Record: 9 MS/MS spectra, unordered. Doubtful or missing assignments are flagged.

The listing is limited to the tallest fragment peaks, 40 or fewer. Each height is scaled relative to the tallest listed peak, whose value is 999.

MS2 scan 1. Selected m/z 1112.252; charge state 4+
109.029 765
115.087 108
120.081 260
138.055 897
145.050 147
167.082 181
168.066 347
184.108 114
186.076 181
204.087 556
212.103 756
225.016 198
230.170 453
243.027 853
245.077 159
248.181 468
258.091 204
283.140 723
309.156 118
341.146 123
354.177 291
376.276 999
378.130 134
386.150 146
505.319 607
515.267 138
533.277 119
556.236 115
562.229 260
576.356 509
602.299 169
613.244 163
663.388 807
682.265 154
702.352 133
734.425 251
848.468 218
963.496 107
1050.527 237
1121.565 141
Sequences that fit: unassigned
Observed mass: 4444.979 Da

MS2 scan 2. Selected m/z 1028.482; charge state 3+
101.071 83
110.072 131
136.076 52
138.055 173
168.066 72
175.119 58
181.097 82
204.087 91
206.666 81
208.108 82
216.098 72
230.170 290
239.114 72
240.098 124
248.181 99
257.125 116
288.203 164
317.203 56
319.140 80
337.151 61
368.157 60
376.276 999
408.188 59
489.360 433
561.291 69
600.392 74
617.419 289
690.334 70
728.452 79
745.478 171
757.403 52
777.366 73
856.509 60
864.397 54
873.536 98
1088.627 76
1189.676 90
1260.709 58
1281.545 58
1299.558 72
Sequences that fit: none found
Observed mass: 3082.424 Da

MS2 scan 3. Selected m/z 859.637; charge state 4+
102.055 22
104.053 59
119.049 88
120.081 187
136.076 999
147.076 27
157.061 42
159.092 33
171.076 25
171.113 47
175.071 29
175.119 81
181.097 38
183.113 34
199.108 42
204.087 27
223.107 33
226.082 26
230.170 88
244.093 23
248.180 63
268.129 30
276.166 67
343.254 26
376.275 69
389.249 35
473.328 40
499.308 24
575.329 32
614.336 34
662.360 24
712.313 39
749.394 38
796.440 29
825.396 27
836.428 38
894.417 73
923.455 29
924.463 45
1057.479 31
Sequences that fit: unassigned
Observed mass: 3434.519 Da

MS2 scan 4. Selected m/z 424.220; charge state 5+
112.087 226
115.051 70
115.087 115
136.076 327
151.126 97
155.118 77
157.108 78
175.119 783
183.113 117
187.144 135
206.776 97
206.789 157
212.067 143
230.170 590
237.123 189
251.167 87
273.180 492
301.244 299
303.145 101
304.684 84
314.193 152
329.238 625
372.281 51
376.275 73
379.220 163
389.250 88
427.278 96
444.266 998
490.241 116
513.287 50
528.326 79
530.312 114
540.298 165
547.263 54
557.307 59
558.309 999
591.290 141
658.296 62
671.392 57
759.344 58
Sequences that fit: no peptide assigned
Observed mass: 2116.064 Da

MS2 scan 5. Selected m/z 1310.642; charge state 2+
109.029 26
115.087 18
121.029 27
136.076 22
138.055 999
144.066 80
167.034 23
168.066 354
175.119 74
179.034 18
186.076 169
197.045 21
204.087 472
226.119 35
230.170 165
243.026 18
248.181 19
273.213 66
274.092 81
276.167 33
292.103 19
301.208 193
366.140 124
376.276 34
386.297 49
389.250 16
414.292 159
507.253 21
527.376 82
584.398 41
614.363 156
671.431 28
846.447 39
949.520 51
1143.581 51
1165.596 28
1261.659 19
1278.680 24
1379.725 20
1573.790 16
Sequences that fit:
  [TMT6plex]-AILGSYDSELTPAEYS[Phospho]PQLTR	near certain, 99%
Monoisotopic mass: 2619.2672 Da
Matched intensity: 34%
Observed mass: 2619.269 Da
Assignments:
| m/z | ion |
|---|---|
| 136.08 | imm. Y |
| 175.12 | y1 |
| 230.17 | cleaved tag |
| 273.21 | a1 |
| 276.17 | y2 |
| 301.21 | b1 |
| 386.30 | a2 |
| 389.25 | y3 |
| 414.29 | b2 |
| 527.38 | b3 |
| 584.40 | b4 |
| 614.36 | y5 |
| 671.43 | b5 |
| 846.45 | y7-H3PO4 |
| 949.52 | b7 |
| 1143.58 | y10-H3PO4 |
| 1165.60 | b9 |
| 1261.66 | precursor-H3PO4 2+ |
| 1278.68 | b10 |
| 1379.73 | b11 |
| 1573.79 | y14-H3PO4 |

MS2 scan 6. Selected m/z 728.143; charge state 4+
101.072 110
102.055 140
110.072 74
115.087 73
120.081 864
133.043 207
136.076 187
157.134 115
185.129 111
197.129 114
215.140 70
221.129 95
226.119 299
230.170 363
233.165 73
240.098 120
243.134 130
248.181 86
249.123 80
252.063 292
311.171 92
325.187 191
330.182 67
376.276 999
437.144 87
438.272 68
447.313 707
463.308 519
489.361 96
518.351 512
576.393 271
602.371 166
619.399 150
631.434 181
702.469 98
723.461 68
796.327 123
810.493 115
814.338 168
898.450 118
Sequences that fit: no reliable match
Observed mass: 2908.543 Da

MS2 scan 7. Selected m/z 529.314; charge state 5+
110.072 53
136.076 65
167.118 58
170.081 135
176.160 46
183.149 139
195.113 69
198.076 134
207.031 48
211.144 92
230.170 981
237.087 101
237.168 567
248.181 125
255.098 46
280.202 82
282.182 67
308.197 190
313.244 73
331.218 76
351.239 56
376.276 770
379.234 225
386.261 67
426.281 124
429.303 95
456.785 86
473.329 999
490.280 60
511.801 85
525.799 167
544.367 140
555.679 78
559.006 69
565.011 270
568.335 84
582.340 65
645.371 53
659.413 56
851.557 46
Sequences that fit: unidentified
Observed mass: 2641.534 Da

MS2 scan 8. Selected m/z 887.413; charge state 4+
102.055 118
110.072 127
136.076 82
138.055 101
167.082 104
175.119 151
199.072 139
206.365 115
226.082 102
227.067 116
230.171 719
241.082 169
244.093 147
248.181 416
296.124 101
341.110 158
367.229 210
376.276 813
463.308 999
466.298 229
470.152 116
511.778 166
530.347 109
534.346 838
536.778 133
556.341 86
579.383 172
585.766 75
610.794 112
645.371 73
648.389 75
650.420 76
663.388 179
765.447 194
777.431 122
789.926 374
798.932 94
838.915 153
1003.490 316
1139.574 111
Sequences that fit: unassigned
Observed mass: 3545.623 Da

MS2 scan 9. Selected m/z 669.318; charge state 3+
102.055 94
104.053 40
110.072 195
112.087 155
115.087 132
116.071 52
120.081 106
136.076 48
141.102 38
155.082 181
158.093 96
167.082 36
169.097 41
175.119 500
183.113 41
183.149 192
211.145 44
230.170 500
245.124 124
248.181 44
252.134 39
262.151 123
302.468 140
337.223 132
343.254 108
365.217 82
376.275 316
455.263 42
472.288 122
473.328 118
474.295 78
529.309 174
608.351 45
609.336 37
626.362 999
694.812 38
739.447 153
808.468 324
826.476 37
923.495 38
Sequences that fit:
  [TMT6plex]-LMRS[Phospho]STDS[Phospho]LPGPISR	long shot, 35%
  [TMT6plex]-LMRSS[Phospho]TDS[Phospho]LPGPISR	long shot, 30%
  [TMT6plex]-LMRSST[Phospho]DS[Phospho]LPGPISR	long shot, 15%
Observed mass: 2004.932 Da
Assignments for the first candidate:
| m/z | ion |
|---|---|
| 104.05 | imm. M |
| 112.09 | imm. R-NH3 |
| 155.08 | int. PG |
| 158.09 | y1-NH3 |
| 175.12 | y1 |
| 183.15 | int. LP-CO |
| 211.15 | int. LP |
| 230.17 | cleaved tag |
| 245.12 | y2-NH3 |
| 252.13 | int. PGP |
| 262.15 | y2 |
| 343.25 | b1 |
| 365.22 | int. LPGP |
| 455.26 | y4-NH3 |
| 472.29 | y4 |
| 474.30 | b2 |
| 529.31 | y5 |
| 608.35 | y6-H2O |
| 609.34 | y6-NH3 |
| 626.36 | y6 |
| 739.45 | y7 |
| 808.47 | y8-H3PO4 |
| 923.50 | y9-H3PO4 |

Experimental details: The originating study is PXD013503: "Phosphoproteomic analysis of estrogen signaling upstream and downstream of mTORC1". Sample origin: Homo sapiens. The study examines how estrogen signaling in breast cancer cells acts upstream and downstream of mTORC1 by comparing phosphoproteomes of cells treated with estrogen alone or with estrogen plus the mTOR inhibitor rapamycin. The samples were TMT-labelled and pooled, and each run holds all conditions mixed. Spectrometer: Q Exactive.